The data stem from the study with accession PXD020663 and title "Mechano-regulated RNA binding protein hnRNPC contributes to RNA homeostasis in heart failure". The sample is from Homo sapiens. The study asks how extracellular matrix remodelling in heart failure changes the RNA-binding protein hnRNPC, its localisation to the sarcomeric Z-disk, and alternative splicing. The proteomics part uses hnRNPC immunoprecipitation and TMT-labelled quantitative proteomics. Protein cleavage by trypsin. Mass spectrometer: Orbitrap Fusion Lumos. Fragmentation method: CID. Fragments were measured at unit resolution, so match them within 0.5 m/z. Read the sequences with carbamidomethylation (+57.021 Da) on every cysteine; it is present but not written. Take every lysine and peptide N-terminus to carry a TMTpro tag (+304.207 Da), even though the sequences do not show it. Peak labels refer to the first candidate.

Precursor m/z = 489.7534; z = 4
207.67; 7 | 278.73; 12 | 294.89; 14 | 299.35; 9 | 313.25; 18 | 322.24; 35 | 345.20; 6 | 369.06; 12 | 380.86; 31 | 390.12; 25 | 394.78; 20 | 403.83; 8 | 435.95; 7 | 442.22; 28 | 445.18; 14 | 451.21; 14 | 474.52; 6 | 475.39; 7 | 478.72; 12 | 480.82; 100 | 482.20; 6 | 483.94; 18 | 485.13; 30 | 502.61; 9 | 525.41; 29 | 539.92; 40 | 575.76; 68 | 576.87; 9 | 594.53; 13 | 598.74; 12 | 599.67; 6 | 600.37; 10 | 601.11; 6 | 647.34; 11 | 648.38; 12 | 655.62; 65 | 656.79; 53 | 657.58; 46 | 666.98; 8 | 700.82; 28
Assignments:
451.21  y1 +K
294.89  y2²⁺ +H
380.86  y4²⁺ +AT
575.76  y7²⁺ +TCE
700.82  y9²⁺ +SY
442.22  b1 +H
278.73  b2²⁺ +N
322.24  b3²⁺ +S
403.83  b4²⁺ +Y
598.74  b7²⁺ +TCE
445.18  y5²⁺ or b5-H2O²⁺
525.41  y6²⁺ or b6-H2O²⁺
Rank 1: HNSYTCEATHK
Probability correct: 99%
Molecular formula: C71[13C]14H132N20[15N]4O26S
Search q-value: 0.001
Observed mass: 1954.984 Da